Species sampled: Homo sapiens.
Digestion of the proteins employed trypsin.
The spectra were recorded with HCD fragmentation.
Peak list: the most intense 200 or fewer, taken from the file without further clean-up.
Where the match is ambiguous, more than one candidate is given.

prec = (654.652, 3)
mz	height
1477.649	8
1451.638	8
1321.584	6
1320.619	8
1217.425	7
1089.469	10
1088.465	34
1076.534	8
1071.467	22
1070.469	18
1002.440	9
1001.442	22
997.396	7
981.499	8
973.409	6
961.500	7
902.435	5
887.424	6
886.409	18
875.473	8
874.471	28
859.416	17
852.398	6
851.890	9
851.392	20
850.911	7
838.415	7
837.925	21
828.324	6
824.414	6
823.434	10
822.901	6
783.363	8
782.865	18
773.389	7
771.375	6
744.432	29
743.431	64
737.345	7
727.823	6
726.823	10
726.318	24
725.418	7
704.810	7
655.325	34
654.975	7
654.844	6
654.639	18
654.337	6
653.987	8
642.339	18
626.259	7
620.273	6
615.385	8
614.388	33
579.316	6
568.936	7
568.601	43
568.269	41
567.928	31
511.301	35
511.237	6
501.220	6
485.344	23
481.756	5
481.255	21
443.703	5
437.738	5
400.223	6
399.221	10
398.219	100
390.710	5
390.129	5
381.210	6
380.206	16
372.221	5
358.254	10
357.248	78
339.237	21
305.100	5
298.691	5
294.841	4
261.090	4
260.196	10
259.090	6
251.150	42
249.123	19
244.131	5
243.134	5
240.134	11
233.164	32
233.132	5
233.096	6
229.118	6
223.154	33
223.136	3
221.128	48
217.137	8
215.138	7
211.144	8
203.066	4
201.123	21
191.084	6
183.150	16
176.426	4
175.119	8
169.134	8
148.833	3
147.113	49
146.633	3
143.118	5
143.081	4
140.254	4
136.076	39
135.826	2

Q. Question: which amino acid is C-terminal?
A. Lysine, i.e. K.

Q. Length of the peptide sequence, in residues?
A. Residues: 16.

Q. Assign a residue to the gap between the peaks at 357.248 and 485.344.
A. With a residue mass of 128.095, lysine (K) matches the gap of 128.096.

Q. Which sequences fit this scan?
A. FLHIMEDDSMEEKPLK - 99%

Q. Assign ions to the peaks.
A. {"147.11": "y1", "183.15": "int PL-CO", "203.07": "int DS", "211.14": "int PL", "223.15": "int LH-CO", "233.10": "int ME-CO", "233.16": "a2", "251.15": "int LH", "259.09": "int EE", "260.20": "y2", "261.09": "int ME", "298.69": "y5-H2O(2+)", "339.24": "y3-H2O", "357.25": "y3", "358.25": "y3 isotope", "372.22": "y6(2+)", "380.21": "b3-H2O", "381.21": "b3-H2O isotope", "390.13": "int MEE", "398.22": "b3", "399.22": "b3 isotope", "400.22": "b3 2nd isotope", "437.74": "y7(2+)", "443.70": "b7(2+)", "481.26": "y8(2+)", "481.76": "y8(2+) isotope", "485.34": "y4", "501.22": "b8(2+)", "511.30": "b4", "567.93": "y14(3+)", "614.39": "y5", "642.34": "b5", "725.42": "y6-H2O", "726.32": "y12(2+)", "726.82": "y12(2+) isotope", "743.43": "y6", "744.43": "y6 isotope", "771.38": "b6", "782.87": "y13(2+)", "783.36": "y13(2+) isotope", "851.39": "y14(2+)", "851.89": "y14(2+) isotope", "852.40": "y14(2+) 2nd isotope", "874.47": "y7", "875.47": "y7 isotope", "886.41": "b7", "961.50": "y8", "1001.44": "b8", "1002.44": "b8 isotope", "1070.47": "b9-H2O", "1071.47": "b9-H2O isotope", "1076.53": "y9", "1088.47": "b9", "1089.47": "b9 isotope", "1320.62": "y11", "1451.64": "y12"}